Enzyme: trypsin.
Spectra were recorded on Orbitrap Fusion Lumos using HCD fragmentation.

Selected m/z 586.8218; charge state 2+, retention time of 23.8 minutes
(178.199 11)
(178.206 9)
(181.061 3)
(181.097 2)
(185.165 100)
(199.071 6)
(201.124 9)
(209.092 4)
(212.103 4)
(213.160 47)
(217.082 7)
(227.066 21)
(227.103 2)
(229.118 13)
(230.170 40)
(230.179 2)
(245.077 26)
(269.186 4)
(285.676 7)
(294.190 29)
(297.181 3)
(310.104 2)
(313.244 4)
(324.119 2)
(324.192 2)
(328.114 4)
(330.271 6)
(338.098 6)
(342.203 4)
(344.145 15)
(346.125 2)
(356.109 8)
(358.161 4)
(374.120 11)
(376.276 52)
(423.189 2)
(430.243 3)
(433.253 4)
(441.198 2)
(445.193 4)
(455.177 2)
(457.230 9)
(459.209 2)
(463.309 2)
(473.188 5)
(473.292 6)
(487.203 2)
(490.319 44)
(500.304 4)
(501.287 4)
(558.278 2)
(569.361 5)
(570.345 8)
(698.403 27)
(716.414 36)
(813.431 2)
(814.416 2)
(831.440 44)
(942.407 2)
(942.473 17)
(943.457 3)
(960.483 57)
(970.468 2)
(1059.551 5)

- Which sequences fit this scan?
  IVEDEPNK[+229.1629] (confidence 99%)

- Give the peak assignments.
  * 376.276 = y(1) +K[+229.1629]
* 490.319 = y(2) +N
* 716.414 = y(4) +EP
* 831.440 = y(5) +D
* 960.483 = y(6) +E
* 1059.551 = y(7) +V
* 213.160 = b(2) +IV
* 342.203 = b(3) +E
* 457.230 = b(4) +D
* 473.292 = y(2)-NH3
* 569.361 = y(3)-H2O
* 570.345 = y(3)-NH3
* 698.403 = y(4)-H2O
* 813.431 = y(5)-H2O
* 814.416 = y(5)-NH3
* 942.473 = y(6)-H2O
* 943.457 = y(6)-NH3
* 324.192 = b(3)-H2O
* 185.165 = a(2)
* 201.124 = internal VE-CO
* 209.092 = internal EP-H2O
* 212.103 = internal PN
* 217.082 = internal ED-CO
* 227.066 = internal ED-H2O
* 227.103 = internal EP
* 229.118 = internal VE
* 245.077 = internal ED
* 344.145 = internal VED
* 356.109 = internal EDE-H2O
* 374.120 = internal EDE
* 473.188 = internal VEDE
* 230.170 = intact tag

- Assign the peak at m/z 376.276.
  The ion y(1) gives the peak at m/z 376.276; it corresponds to the last residue (K), charge 1+.

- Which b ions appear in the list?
  b2, b3 and b4.

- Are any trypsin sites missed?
  None were missed.